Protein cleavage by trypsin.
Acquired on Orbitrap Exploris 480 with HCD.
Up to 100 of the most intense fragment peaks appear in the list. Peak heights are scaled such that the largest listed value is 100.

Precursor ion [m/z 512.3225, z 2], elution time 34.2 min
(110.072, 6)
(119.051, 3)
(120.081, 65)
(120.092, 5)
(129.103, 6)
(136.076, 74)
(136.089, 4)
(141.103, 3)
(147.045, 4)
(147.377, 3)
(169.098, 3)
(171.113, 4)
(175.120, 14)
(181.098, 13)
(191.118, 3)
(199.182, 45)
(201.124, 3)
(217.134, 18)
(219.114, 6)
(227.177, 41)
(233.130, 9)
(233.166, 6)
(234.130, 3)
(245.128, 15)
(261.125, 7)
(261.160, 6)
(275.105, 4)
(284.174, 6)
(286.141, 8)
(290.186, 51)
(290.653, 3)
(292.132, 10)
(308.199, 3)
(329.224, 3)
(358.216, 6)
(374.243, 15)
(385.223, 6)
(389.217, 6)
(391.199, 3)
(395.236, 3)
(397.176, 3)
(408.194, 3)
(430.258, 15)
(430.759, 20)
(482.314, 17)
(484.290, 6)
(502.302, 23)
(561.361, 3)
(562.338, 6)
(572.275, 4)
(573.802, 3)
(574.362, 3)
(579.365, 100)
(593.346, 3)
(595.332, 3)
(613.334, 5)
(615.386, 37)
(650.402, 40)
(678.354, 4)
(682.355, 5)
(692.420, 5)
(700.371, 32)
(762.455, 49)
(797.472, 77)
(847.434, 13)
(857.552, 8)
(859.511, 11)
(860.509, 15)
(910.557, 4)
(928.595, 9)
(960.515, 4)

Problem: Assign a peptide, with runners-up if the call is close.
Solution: LLFAPPLPR
Certainty: 99%
Also possible: none

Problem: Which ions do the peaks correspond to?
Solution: immonium F 120.081, AP-CO internal 141.103, AP internal 169.098, y(1) 175.120, FA-CO internal 191.118, a(2) 199.182, FA internal 219.114, b(2) 227.177, LF-CO internal 233.166, LF internal 261.160, y(5)^2 290.186, PPL internal 308.199, b(3) 374.243, y(4) 482.314, y(5)-NH3 562.338, y(5) 579.365, y(6) 650.402, y(7) 797.472, y(8) 910.557
Likely also present: YQVADLFSEVTHK/3 at m/z 512.93, with y(2) 284.174, b(2) 292.132, y(3) 385.223, b(3) 391.199, y(4) 484.290, y(5) 613.334, y(6) 700.371, y(7) 847.434, y(8) 960.515